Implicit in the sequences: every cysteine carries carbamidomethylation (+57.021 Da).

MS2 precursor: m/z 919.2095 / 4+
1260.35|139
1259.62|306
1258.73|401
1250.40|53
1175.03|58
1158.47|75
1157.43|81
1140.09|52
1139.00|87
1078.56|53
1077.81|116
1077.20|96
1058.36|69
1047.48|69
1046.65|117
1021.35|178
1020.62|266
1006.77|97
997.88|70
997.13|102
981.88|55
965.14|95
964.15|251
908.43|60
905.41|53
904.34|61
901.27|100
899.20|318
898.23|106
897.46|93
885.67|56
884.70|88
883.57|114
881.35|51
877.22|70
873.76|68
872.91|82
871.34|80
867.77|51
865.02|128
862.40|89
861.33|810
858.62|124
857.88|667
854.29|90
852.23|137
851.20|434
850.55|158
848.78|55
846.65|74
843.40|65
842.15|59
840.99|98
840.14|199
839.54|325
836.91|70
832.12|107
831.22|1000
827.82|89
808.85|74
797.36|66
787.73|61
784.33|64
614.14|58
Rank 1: SAGDLGIAVCNVPAASVEETADSTLCHILNLYRR picked at isotope +1 (speculative, 30%)
Neutral mass: 3672.809 Da (M+1 peak)
Ion assignments: [(784.33, "b9"), (831.22, "y13 2+"), (839.54, "y22 3+"), (964.15, "y25 3+"), (997.13, "y26 3+"), (1020.62, "y27 3+"), (1139.00, "y19 2+"), (1157.43, "b12"), (1258.73, "y22 2+")]

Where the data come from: Digest: trypsin. Fragmented using CID. The fragment scans are low resolution (about ±0.5 m/z).